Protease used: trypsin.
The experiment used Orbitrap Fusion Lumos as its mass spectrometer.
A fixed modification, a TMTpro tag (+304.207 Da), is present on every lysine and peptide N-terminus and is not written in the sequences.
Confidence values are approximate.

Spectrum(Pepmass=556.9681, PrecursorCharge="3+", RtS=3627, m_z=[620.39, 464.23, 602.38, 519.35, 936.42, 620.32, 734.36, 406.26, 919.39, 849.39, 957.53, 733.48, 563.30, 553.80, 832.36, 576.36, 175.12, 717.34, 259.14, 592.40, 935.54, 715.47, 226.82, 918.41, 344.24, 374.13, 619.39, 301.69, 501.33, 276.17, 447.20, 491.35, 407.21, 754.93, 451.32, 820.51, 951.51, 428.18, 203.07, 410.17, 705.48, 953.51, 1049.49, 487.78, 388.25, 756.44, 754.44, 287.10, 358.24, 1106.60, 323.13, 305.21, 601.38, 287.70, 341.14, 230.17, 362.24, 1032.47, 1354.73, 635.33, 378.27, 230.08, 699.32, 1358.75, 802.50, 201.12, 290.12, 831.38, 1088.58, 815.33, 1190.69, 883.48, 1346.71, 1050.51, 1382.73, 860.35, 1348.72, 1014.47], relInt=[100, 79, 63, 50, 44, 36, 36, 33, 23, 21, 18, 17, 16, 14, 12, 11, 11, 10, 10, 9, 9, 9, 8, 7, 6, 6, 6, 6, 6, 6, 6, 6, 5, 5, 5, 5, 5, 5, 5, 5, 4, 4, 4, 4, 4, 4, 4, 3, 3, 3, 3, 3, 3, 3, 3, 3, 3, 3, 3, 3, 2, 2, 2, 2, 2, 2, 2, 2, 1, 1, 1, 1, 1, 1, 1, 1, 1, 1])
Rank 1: TLTISDNGVGMTR [near certain, 99%]
Mods: only the fixed ones
Formula: C63[13C]7H122N18[15N]2O24S
Precursor mass error: -0.7 ppm
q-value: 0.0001
Order not fixed by the main ion series: none
What each peak is: 175.12 = y1 | 201.12 = int IS | 203.07 = int SD | 230.08 = int DN | 259.14 = y2-NH3 | 276.17 = y2 | 287.10 = int DNG | 290.12 = int GMT | 305.21 = tag ion | 374.13 = int SDNG | 378.27 = a1 | 406.26 = b1 | 407.21 = y3 | 447.20 = y4-NH3 | 464.23 = y4 | 491.35 = a2 | 501.33 = b2-H2O | 519.35 = b2 | 563.30 = y5 | 592.40 = a3 | 602.38 = b3-H2O | 620.32 = y6 | 620.39 = b3 | 705.48 = a4 | 715.47 = b4-H2O | 717.34 = y7-NH3 | 733.48 = b4 | 734.36 = y7 | 802.50 = b5-H2O | 820.51 = b5 | 831.38 = y8-H2O | 832.36 = y8-NH3 | 849.39 = y8 | 918.41 = y9-H2O | 919.39 = y9-NH3 | 935.54 = b6 | 936.42 = y9 | 1032.47 = y10-NH3 | 1088.58 = b8-H2O | 1106.60 = b8